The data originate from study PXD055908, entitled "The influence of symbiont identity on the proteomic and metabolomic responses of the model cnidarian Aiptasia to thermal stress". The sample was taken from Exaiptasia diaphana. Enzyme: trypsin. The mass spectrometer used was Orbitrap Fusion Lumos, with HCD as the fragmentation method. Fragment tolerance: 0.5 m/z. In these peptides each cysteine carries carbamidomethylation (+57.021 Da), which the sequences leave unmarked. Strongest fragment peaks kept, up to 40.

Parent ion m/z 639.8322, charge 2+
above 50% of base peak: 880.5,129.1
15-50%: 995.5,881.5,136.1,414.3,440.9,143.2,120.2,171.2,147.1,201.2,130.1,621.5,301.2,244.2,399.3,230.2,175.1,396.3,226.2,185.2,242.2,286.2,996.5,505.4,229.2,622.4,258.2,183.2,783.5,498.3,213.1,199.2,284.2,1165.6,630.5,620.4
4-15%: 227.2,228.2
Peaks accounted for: y1 +K = 147.1; y5 = 505.4; y6 +D = 620.4; y7 +Y = 783.5; y8 +P = 880.5; y8++ = 440.9; y9 +D = 995.5; y9++ = 498.3; y11 +GI = 1165.6; b2 +LG = 171.2; b3 +I = 284.2; b4 +D = 399.3; y1-H2O = 129.1; y2-NH3 = 229.2; y3-NH3 = 286.2; a2 = 143.2; imm Y = 136.1; y8 isotope = 881.5; y9 isotope = 996.5
Best match: LGIDPYDTTGVK
Certainty: near certain
Calculated mass: 1277.6503 Da; Backbone bonds with an ion: 8 of 11; Protein match: Uncharacterized protein (A0A913XY70); Protein positions: 656-667; Precursor neutral mass: 1277.650 Da